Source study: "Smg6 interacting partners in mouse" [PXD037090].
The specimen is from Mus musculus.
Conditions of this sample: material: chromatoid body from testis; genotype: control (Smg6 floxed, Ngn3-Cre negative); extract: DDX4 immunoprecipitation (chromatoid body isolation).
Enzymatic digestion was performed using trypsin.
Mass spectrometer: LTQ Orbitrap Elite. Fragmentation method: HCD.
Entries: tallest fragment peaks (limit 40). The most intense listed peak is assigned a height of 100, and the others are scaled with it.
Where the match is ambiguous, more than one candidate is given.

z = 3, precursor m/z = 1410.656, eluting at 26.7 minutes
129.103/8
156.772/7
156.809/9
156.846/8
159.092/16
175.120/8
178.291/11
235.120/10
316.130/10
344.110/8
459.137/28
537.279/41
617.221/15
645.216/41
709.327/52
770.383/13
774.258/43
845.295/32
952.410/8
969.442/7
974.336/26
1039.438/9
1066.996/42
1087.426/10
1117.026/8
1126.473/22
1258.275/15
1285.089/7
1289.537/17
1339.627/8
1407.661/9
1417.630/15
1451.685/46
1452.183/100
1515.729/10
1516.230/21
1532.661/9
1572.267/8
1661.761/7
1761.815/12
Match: unidentified